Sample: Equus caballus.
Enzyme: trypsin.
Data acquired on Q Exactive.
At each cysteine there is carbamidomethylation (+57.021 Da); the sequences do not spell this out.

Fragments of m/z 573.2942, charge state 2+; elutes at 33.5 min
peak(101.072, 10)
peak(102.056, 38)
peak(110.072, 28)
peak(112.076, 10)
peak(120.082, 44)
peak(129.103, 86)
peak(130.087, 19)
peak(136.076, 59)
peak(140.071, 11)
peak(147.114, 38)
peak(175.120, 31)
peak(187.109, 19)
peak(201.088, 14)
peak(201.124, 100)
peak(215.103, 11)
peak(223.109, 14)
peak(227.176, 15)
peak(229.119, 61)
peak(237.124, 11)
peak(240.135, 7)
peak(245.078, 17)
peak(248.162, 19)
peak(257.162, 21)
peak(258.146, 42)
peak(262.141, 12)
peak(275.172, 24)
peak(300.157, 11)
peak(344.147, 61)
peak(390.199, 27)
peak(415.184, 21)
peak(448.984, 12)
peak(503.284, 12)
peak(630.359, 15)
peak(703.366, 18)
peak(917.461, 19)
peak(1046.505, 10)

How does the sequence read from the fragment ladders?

The precursor at m/z 573.2942 with charge 2+ has a neutral mass of 1144.574 Da.

y series | from C-terminus | start H2O + H+ (19.018):
y1 147.114: +128.096 = K
y2 275.172: +128.058 = Q
y3 390.199: +115.027 = D
y4 503.284: +113.085 = L/I
y6 703.366: +200.082 = possibly A + E
y8 917.461: +214.095 = possibly D + V
y9 1046.505: +129.044 = E
Last y ion to MH+: 99.08 = V

Reading the b ions from the N-terminus, with a proton (1.007) as the start:
b2 229.119: +228.112 = possibly D + L/I, or E + V, or M + P
b3 344.147: +115.028 = D

The complement of y 703.366 lies 99.08 from b 344.147: V

Reading, N- to C-terminus: VEDV[200.082]LDQK (unresolved stretches are given as masses). I and L are not distinguished.

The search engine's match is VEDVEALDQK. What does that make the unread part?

200.082 Da is EA, whose residues add up to 200.080.
Whole peptide: calculated 1144.561 Da, measured 1144.574.

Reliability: 0.99
Peaks accounted for: 147.114 -> y1 +K, 275.172 -> y2 +Q, 390.199 -> y3 +D, 503.284 -> y4 +L, 703.366 -> y6 +EA, 917.461 -> y8 +DV, 1046.505 -> y9 +E, 229.119 -> b2 +VE, 344.147 -> b3 +D, 129.103 -> y1-H2O, 130.087 -> y1-NH3, 257.162 -> y2-H2O, 258.146 -> y2-NH3, 201.124 -> a2, 187.109 -> DV-CO internal, 201.088 -> EA internal, 215.103 -> DV internal, 245.078 -> ED internal, 300.157 -> VEA internal, 415.184 -> DVEA internal, 101.072 -> imm. Q, 102.056 -> imm. E